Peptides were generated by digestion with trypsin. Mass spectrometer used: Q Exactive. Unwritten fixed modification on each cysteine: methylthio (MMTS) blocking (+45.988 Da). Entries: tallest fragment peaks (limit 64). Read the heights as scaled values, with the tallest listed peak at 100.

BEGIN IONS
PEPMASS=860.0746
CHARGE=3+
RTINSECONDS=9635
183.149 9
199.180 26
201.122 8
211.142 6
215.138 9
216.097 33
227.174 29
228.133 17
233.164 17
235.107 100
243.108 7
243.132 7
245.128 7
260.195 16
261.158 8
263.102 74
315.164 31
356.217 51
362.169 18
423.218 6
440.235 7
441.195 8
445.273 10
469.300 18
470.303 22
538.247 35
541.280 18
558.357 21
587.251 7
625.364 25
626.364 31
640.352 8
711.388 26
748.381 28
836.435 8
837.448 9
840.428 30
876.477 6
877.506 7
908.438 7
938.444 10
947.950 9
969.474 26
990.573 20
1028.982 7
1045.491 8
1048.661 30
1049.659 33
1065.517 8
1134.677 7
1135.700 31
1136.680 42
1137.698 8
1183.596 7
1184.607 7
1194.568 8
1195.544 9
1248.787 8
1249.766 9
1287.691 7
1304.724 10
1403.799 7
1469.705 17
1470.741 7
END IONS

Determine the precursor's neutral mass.
Neutral mass = 3 × (m/z − 1.00728) = 2577.202 Da.

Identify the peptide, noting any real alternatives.
DFVQNVENYFKENDYDINALK (almost certain)

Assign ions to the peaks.
a2 at 235.107 | y2 at 260.195 | b2 at 263.102 | b3 at 362.169 | y4 at 445.273 | y5 at 558.357 | b5-NH3 at 587.251 | y7 at 836.435 | y15^2+ at 938.444 | y9 at 1065.517 | y10 at 1194.568 | y12 at 1469.705
Likely also present: LIELISPVIIPLGNPK (2+), giving b2 at 227.174 | b3 at 356.217 | b4 at 469.300 | y6 at 625.364 | y11 at 1134.677